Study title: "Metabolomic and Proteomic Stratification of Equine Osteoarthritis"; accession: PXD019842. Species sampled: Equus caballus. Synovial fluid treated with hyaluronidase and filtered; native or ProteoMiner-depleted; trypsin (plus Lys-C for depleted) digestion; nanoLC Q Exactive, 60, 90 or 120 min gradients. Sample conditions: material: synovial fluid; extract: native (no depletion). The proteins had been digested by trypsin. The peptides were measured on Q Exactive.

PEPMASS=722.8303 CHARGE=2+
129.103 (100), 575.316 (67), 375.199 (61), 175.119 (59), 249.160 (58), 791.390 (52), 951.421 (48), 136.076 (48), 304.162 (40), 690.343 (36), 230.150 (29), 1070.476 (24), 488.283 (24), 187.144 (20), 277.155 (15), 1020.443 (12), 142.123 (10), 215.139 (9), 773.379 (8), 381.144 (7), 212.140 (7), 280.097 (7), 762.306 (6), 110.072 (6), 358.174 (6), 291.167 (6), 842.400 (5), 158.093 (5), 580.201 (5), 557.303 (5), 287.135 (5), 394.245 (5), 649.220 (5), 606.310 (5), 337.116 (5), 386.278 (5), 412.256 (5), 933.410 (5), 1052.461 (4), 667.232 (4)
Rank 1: ITKC(+47.98)C(+57.02)TDSLAER (low, 60%)
Fragment assignments: 175.119 [y1] | 304.162 [y2] | 375.199 [y3] | 488.283 [y4] | 575.316 [y5] | 690.343 [y6] | 791.390 [y7] | 951.421 [y8] | 215.139 [b2] | 158.093 [y1-NH3] | 287.135 [y2-NH3] | 358.174 [y3-NH3] | 557.303 [y5-H2O] | 773.379 [y7-H2O] | 933.410 [y8-H2O] | 187.144 [a2] | 212.140 [int. TK-H2O] | 230.150 [int. TK] | 280.097 [int. KC(+47.98)] | 381.144 [int. TKC(+47.98)]